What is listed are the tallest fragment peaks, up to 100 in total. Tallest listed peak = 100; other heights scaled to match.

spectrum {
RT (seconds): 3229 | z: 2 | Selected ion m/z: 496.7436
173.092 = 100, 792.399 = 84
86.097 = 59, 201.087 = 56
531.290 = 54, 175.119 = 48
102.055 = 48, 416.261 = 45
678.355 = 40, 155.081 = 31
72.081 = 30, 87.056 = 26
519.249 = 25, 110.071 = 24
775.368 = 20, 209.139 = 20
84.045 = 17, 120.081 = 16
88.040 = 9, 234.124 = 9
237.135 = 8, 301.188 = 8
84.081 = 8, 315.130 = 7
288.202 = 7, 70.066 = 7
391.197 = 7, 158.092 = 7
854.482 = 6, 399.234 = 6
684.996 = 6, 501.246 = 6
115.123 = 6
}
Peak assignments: 175.12 -> y1, 288.20 -> y2, 416.26 -> y3, 531.29 -> y4, 678.36 -> y5, 792.40 -> y6, 201.09 -> b2, 315.13 -> b3, 158.09 -> y1-17, 399.23 -> y3-17, 775.37 -> y6-17, 173.09 -> a2, 84.05 -> E-18 immonium, 86.10 -> L/I immonium, 87.06 -> N immonium, 88.04 -> D immonium, 102.06 -> E immonium, 120.08 -> F immonium
Peptide call: AENFDQLR - 99%
Mods: none
Precursor mass error: +0.3 ppm
Bond coverage: 6 of 7
Species: Chlamydomonas reinhardtii
Precursor neutral mass: 991.473 Da
Residues whose order the peaks leave open: A1-E2

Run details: The sample was taken from Chlamydomonas reinhardtii. Sample conditions: material: soluble secretome of mating gametes; extract: SDS-PAGE gel slice, tryptic digest. Protein digestion was performed with trypsin. Spectrometer: Orbitrap Fusion.